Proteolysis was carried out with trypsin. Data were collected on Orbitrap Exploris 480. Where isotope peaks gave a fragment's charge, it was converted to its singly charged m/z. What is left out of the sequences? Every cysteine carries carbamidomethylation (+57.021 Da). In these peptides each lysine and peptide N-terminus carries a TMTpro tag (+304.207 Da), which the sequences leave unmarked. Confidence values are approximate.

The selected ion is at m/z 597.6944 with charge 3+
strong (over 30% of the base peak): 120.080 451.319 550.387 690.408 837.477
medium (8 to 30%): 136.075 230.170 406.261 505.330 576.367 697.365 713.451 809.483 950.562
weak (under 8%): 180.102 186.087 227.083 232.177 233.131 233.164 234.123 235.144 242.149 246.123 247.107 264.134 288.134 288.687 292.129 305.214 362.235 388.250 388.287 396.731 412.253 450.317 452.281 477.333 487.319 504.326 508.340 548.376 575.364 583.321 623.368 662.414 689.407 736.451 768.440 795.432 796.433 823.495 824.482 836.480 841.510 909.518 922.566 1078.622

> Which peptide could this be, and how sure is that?
TVANFLQYVK (0.99)

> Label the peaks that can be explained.
  120.080 immonium F
  136.075 immonium Y
  186.087 int. AN
  242.149 int. LQ
  264.134 int. QY-CO
  292.129 int. QY
  305.214 cleaved tag
  406.261 b1
  451.319 y1
  477.333 a2
  487.319 b2-H2O
  505.330 b2
  548.376 a3
  550.387 y2
  576.367 b3
  662.414 a4
  690.408 b4
  713.451 y3
  809.483 a5
  823.495 y4-H2O
  824.482 y4-NH3
  837.477 b5
  841.510 y4
  922.566 a6
  950.562 b6
  1078.622 b7

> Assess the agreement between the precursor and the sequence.
The computed m/z is 597.6935; the error is therefore +1.5 ppm.

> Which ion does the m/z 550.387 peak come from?
The peak at m/z 550.387 is the ion y2, which here means the last 2 residues (VK), charge 1+.

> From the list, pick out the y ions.
y1, y2, y3 and y4.